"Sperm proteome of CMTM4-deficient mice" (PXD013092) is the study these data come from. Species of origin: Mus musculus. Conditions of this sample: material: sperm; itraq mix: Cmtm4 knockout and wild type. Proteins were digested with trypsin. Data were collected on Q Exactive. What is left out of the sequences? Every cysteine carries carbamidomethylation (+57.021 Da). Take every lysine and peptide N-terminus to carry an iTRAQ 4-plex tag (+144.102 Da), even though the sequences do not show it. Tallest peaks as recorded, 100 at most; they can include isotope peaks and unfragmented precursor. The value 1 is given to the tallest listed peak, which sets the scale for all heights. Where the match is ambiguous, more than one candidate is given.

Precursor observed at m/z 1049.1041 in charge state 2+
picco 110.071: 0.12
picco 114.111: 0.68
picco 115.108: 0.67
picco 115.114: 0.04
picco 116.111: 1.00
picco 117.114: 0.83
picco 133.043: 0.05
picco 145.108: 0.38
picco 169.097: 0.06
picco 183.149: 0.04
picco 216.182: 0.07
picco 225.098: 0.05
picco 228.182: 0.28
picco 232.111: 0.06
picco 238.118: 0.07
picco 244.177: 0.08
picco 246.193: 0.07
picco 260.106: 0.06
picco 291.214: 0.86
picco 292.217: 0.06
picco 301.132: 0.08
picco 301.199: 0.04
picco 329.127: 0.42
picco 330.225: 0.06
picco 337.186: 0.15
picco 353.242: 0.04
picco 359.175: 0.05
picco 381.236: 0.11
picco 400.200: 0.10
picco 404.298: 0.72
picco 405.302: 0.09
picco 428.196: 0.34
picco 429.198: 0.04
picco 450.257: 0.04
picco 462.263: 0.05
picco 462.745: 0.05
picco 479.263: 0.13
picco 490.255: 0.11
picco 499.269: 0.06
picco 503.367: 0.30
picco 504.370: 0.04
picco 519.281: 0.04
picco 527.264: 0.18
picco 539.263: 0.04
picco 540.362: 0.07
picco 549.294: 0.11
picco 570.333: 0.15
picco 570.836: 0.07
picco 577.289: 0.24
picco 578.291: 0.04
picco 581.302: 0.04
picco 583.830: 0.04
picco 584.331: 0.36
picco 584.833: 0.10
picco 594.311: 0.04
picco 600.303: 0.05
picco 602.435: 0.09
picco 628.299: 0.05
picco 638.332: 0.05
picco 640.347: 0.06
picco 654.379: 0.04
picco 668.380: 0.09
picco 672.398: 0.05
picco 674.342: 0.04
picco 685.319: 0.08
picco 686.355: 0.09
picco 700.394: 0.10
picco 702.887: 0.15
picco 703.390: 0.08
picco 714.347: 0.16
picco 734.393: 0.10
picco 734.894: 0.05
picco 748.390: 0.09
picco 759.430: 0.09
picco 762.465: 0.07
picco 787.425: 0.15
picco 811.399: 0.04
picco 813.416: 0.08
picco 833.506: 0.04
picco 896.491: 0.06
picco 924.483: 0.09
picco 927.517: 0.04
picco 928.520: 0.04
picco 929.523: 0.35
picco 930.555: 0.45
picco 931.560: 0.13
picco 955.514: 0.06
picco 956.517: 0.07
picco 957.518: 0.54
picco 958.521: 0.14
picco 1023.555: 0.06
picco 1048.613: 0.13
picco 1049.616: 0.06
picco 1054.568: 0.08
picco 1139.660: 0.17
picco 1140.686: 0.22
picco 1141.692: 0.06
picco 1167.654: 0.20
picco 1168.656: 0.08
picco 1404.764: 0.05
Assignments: 291.214 y1 +K; 404.298 y2 +L; 503.367 y3 +V; 602.435 y4 +V; 762.465 y5 +C; 833.506 y6 +A; 930.555 y7 +P; 1140.686 y9 +PI; 927.517 y14^2; 244.177 b1 +V; 381.236 b2 +H; 628.299 b4 +SC; 685.319 b5 +G; 957.518 b6 +K; 1054.568 b7 +P; 1167.654 b8 +I; 584.331 b8^2; 668.380 b10^2 +PA; 748.390 b11^2 +C; 450.257 b3-H2O; 216.182 a1; 353.242 a2; 600.303 a4; 929.523 a6; 1139.660 a8; 169.097 internal PA; 225.098 internal HS; 232.111 internal CV-CO; 260.106 internal CV; 329.127 internal PAC; 330.225 internal GK; 359.175 internal CVV; 428.196 internal PACV; 490.255 internal CGK; 527.264 internal PACVV; 539.263 internal PIPAC; 540.362 internal GKPI; 577.289 internal SCGK; 638.332 internal PIPACV; 640.347 internal PACVVL; 110.071 immonium H; 133.043 immonium C(cam); 145.108 intact tag; 114.111 reporter ion; 115.108 reporter ion; 115.114 reporter ion; 116.111 reporter ion; 117.114 reporter ion; 292.217 y1+i; 405.302 y2+i; 429.198 internal PACV+i; 504.370 y3+i; 578.291 internal SCGK+i; 584.833 b8^2+i; 931.560 y7+i; 958.521 b6+i; 1141.692 y9+i; 1168.656 b8+i
Interpretation: VHSCGKPIPACVVLK
Confidence: 99%
Alternative assignments: none close
Mods: only the fixed ones | Monoisotopic mass: 2096.1964 Da | Mass error: -1.3 ppm | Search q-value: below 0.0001 | Measured neutral mass: 2096.194 Da